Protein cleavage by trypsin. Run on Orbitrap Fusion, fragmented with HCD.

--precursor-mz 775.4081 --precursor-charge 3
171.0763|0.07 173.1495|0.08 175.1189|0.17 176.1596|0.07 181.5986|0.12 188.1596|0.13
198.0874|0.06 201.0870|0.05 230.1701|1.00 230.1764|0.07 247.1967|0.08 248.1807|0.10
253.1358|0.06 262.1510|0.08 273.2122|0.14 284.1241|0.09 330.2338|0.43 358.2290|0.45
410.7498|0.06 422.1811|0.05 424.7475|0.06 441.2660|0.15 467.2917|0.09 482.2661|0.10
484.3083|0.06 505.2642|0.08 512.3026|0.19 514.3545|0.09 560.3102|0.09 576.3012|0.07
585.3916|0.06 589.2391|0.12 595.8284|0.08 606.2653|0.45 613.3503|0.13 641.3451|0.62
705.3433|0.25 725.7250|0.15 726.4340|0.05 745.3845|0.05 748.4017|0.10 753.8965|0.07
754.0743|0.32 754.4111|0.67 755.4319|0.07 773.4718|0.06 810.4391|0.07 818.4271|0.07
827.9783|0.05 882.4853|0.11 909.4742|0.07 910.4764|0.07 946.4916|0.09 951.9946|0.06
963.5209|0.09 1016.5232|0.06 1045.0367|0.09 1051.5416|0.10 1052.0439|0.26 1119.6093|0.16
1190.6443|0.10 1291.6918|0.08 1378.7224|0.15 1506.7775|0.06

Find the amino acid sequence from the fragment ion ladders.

Neutral precursor mass: 2323.202 Da, from m/z 775.4081 at charge 3+.

Series: y; read from: C-terminus; start: water plus a proton (19.018):
y1 175.1189: +156.1011 = R
y2 262.1510: +87.0321 = S
y3 422.1811: +160.0301 = C(+57.02)
y5 606.2653: +184.0842 = a gap (could be P + S, in either order)
y6 963.5209: +357.2556 = K(+229.16)
y? 1119.6093: +156.0884 = a gap (could be R, or G + V, in either order)
y? 1190.6443: +71.0350 = A
y? 1291.6918: +101.0475 = T
y? 1378.7224: +87.0306 = S
y? 1506.7775: +128.0551 = Q
Taking the last y ion from MH+ leaves 817.43 = a stretch that the mass alone does not identify

b ladder as read from the N-terminus, with a proton (1.007) as the base:
b1 358.2290: +357.2217 = Q with the terminal +229.16
b2 505.2642: +147.0352 = M(+15.99)
b3 576.3012: +71.0370 = A
b4 705.3433: +129.0421 = E
b5 818.4271: +113.0838 = L/I
b6 946.4916: +128.0645 = Q

Partial sequence: (tmt)-QM(ox)AELQSTA(156.0884 Da)K(tmt)(184.0842 Da)C(cam)SR. I and L are not distinguished.

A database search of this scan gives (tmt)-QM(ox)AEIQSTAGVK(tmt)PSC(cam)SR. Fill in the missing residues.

GV weighs 156.090, for the gap of 156.0884.
PS weighs 184.085, for the gap of 184.0842.
Whole peptide: calculated 2323.203 Da, measured 2323.202.

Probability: 0.99
What each peak is:
175.12	y1
230.17	whole tag
262.15	y2
330.23	a1
358.23	b1
422.18	y3
441.27	b2-CH4SO
482.27	y6++
505.26	b2
512.30	b3-CH4SO
514.35	internal GVK(tmt)
560.31	y8++
576.30	b3
585.39	internal AGVK(tmt)
589.24	y5-NH3
595.83	y9++
606.27	y5
641.35	b4-CH4SO
705.34	b4
745.38	y12-NH3++
753.90	y12++
754.07	precursor-CH4SO+++
754.41	precursor-CH4SO+++ iso1
810.44	y13++
818.43	b5
882.49	b6-CH4SO
910.48	y15++
946.49	b6
963.52	y6
1119.61	y8
1190.64	y9
1291.69	y10
1378.72	y11
1506.78	y12